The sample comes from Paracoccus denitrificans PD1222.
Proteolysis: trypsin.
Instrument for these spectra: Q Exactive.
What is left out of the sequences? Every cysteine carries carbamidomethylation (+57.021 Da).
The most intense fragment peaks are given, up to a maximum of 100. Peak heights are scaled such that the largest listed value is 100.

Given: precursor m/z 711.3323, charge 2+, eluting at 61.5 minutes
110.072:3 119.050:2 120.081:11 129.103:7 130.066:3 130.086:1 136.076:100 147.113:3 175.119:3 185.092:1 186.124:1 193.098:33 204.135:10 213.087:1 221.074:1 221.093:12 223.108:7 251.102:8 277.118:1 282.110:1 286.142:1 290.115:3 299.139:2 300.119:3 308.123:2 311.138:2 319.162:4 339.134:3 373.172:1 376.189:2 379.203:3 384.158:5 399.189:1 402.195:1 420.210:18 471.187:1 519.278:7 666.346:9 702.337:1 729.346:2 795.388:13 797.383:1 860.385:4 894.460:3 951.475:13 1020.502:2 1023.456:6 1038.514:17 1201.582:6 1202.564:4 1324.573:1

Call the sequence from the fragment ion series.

With m/z 711.3323 and charge 2+, the precursor has a neutral mass of 1420.650 Da.

For the y series, read from the C-terminus and start from water plus a proton (19.018):
y1 147.113: +128.095 = K
y2 204.135: +57.022 = G
y3 319.162: +115.027 = D
y4 420.210: +101.048 = T
y5 519.278: +99.068 = V
y6 666.346: +147.068 = F
y7 795.388: +129.042 = E
y8 894.460: +99.072 = V
y9 951.475: +57.015 = G
y10 1038.514: +87.039 = S
y11 1201.582: +163.068 = Y
Final y -> MH+: 220.08 = a gap (could be G + Y, in either order)

b ladder, read from the N-terminal end, beginning with a proton (1.007):
b2 221.093: +220.086 = a gap (could be G + Y, in either order)
b3 384.158: +163.065 = Y
b4 471.187: +87.029 = S

Together the steps give {220.086}YSGVEFVTDGK, with each open stretch written as its mass.

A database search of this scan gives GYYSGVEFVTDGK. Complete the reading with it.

GY weighs 220.085, for the gap of 220.086.
Whole peptide: calculated 1420.651 Da, measured 1420.650.

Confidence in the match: 99%
Matched peaks:
120.081 → imm. F
129.103 → y1-H2O
130.086 → y1-NH3
136.076 → imm. Y
147.113 → y1
186.124 → y2-H2O
193.098 → a2
204.135 → y2
221.093 → b2
223.108 → YS-CO internal
251.102 → YS internal
277.118 → EF internal
286.142 → GVE internal
290.115 → YSG-H2O internal
308.123 → YSG internal
319.162 → y3
373.172 → SGVE internal
376.189 → VEF internal
384.158 → b3
402.195 → y4-H2O
420.210 → y4
471.187 → b4
519.278 → y5
666.346 → y6
702.337 → precursor-H2O^2+
795.388 → y7
894.460 → y8
951.475 → y9
1020.502 → y10-H2O
1038.514 → y10
1201.582 → y11